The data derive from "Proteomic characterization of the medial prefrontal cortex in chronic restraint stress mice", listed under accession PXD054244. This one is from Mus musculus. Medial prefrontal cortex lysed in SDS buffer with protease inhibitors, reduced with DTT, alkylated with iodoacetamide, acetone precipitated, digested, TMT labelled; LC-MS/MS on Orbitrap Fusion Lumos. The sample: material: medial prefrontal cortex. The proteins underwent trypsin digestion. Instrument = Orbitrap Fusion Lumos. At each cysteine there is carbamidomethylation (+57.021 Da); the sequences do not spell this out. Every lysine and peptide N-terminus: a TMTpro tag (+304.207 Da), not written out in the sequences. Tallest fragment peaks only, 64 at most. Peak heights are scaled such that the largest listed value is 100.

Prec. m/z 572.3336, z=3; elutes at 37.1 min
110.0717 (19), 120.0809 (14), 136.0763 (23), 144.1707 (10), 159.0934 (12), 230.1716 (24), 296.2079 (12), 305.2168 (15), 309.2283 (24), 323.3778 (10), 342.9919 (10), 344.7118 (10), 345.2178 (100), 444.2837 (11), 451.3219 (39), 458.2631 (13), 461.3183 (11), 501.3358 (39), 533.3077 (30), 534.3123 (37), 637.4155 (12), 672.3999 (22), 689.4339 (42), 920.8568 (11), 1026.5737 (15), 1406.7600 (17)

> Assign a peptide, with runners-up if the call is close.
#1 RLDPEYWK, 95%

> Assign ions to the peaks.
m/z 136.0763: imm. Y
m/z 159.0934: imm. W
m/z 305.2168: whole tag
m/z 345.2178: b3²⁺
m/z 451.3219: y1
m/z 458.2631: b5²⁺
m/z 461.3183: b1
m/z 672.3999: b3-NH3
m/z 689.4339: b3
m/z 1026.5737: y5

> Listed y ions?
y1 and y5.

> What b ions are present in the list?
b1, b3 and b5.